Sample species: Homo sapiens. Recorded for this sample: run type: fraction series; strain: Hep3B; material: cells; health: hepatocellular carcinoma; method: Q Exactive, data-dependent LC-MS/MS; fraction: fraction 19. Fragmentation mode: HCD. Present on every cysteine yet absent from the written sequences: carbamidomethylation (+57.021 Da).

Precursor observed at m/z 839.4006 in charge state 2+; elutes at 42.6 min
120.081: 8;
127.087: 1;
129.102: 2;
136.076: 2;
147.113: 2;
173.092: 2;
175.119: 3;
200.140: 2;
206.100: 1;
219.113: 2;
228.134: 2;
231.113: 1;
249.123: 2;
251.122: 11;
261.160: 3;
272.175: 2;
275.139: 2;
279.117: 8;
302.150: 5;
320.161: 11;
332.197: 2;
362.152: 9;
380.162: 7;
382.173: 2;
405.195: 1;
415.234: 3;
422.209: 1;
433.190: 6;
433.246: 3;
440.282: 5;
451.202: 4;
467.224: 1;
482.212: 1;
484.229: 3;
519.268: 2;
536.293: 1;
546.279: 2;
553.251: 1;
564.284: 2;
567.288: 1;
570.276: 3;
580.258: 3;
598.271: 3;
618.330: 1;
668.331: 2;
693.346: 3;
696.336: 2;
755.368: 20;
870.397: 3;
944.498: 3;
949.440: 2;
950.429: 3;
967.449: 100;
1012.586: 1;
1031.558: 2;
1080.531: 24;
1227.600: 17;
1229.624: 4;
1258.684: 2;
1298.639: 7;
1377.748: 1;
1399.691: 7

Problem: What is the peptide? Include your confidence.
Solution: MFTAFLPDSTGSFTR [99%]

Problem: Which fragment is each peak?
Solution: y9 967.449, y10 1080.531, y7 755.368, y11 1227.600, a2 251.122, FTA internal 320.161, b3-H2O 362.152, immonium F 120.081, b2 279.117, b3 380.162, y12 1298.639, y13 1399.691, b4-H2O 433.190, FTA-H2O internal 302.150, b4 451.202, y8 870.397, b5 598.271, y9-NH3 950.429, y1 175.119, b6-H2O 693.346, b5-H2O 580.258, y9^2 484.229, a5 570.276, TAFL internal 433.246, FL internal 261.160, AF internal 219.113, y9-H2O 949.440, TA internal 173.092, y6 668.331, AFL internal 332.197, FT internal 249.123, FT-H2O internal 231.113, y5 567.288

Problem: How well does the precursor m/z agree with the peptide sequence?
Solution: The computed m/z is 839.4007; the error is therefore -0.1 ppm.

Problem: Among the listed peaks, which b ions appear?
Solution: b2, b3, b4 and b5.

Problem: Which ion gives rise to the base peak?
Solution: m/z 967.449 represents y9, namely the last 9 residues (PDSTGSFTR), charge 1+.